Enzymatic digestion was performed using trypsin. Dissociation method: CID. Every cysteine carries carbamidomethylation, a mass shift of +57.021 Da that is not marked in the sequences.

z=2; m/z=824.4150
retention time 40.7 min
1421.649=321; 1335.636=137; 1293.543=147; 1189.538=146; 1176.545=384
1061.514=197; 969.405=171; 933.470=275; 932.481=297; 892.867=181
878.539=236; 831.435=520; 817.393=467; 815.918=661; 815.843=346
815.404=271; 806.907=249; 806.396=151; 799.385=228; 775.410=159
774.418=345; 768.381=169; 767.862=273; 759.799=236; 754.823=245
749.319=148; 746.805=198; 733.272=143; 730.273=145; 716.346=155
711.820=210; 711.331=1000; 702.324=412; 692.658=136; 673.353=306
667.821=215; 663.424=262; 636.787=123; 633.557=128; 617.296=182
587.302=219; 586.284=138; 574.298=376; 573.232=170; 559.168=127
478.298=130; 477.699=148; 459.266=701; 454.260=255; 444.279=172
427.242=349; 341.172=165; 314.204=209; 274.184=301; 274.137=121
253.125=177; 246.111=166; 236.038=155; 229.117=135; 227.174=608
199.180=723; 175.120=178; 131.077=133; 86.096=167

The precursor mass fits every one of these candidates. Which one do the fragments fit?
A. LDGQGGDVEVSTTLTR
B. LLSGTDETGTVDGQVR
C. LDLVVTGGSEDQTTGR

Final answer: B, LLSGTDETGTVDGQVR.

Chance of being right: 0.99
Peak labels: [(86.096, "Imm-L/I"), (175.120, "y1"), (199.180, "a2"), (227.174, "b2"), (274.184, "y2"), (314.204, "b3"), (454.260, "b5-18"), (459.266, "y4"), (574.298, "y5"), (587.302, "b6"), (667.821, "y13^2+"), (673.353, "y6"), (702.324, "y14-18^2+"), (711.331, "y14^2+"), (716.346, "b7"), (767.862, "y15^2+"), (774.418, "y7"), (799.385, "b8-18"), (815.404, "p-18^2+"), (817.393, "b8"), (831.435, "y8"), (932.481, "y9"), (1061.514, "y10"), (1176.545, "y11"), (1189.538, "b12"), (1421.649, "y14")]